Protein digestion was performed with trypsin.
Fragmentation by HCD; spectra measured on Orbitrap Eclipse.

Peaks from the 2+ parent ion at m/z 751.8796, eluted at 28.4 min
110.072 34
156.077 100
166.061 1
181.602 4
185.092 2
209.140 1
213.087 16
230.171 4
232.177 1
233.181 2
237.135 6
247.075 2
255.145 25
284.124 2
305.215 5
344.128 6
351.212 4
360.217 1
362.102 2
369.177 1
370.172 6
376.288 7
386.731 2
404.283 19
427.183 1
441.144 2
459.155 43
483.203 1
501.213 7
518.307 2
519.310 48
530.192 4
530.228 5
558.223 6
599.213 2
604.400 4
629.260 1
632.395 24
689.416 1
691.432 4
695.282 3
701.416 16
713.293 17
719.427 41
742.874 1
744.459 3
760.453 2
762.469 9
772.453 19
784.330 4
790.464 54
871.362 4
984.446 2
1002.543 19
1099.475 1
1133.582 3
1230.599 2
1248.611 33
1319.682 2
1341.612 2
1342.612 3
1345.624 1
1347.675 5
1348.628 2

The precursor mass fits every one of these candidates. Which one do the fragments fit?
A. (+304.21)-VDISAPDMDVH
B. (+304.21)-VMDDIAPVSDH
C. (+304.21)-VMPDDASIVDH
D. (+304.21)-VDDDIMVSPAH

A, (+304.21)-VDISAPDMDVH. Per candidate, the matched b and y ions number 18 for A, 4 for B, 7 for C and 6 for D.

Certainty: high
Interpreted peaks:
imm(H) 110.07
y1 156.08
internal-PD-CO 185.09
internal-PD 213.09
y2-H2O 237.14
internal-DM 247.08
y2 255.15
internal-APD 284.12
whole tag 305.22
internal-PDM 344.13
internal-DMD 362.10
y3 370.17
a1 376.29
b1 404.28
y8-H2O 2+ 427.18
internal-PDMD 459.16
y4-H2O 483.20
y4 501.21
b2 519.31
internal-PDMDV 558.22
a3 604.40
b3 632.40
a4 691.43
y6-H2O 695.28
b4-H2O 701.42
y6 713.29
b4 719.43
prec-H2O 2+ 742.87
a5 762.47
b5-H2O 772.45
y7 784.33
b5 790.46
y8 871.36
y9 984.45
b7 1002.54
y10 1099.48
b8 1133.58
b9-H2O 1230.60
b9 1248.61
a10 1319.68
b10 1347.68